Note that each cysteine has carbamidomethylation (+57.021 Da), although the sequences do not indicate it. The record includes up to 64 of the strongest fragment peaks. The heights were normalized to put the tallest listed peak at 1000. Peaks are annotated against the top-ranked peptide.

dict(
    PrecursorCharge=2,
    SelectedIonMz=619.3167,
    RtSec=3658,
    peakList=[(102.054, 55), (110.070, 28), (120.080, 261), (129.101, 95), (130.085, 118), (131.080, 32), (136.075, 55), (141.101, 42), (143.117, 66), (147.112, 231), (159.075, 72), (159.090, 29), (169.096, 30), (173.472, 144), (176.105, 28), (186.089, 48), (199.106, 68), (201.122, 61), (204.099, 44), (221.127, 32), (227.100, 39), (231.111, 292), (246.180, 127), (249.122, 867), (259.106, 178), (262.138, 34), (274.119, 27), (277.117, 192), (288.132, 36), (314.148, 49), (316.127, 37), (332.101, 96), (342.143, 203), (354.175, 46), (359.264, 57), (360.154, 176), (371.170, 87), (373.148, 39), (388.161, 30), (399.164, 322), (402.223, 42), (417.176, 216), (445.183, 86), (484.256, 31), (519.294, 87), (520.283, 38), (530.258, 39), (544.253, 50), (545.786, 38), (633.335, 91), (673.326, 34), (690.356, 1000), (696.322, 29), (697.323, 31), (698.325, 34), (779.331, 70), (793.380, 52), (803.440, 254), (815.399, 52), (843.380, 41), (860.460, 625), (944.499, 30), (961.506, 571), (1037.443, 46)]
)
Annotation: 690.356 -> y6, 249.122 -> a2, 860.460 -> y8, 961.506 -> y9, 120.080 -> F immonium, 803.440 -> y7, 147.112 -> y1, 417.176 -> b4-H2O, 277.117 -> b2, 259.106 -> b2-H2O, 360.154 -> b3-H2O, 246.180 -> y2, 130.085 -> y1-NH3, 332.101 -> int(GNC), 129.101 -> y1-H2O, 633.335 -> y5, 519.294 -> y4, 445.183 -> int(LGNC), 159.075 -> int(TG), 359.264 -> y3, 102.054 -> a1, 402.223 -> y7 2+, 530.258 -> b5-H2O, 545.786 -> y10-H2O 2+, 673.326 -> y6-NH3, 131.080 -> int(TG-CO), 388.161 -> int(NCL), 274.119 -> int(CL)
Assignment: EFTGLGNCLVK (99%)
Modified residues: only the fixed ones
Monoisotopic mass: 1236.6173 Da
Error: +1.3 ppm
Matched intensity: 71%
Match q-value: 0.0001
Observed mass: 1236.619 Da
Order not fixed by the main ion series: E1-F2

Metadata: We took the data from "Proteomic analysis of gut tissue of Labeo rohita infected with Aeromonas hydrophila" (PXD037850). The sample was sourced from Labeo rohita. Recorded for this sample: material: intestine tissue; treatment: vehicle (PBS injection); time: 48 hours post infection. The digest was prepared with trypsin. Instrument: Orbitrap Fusion, HCD.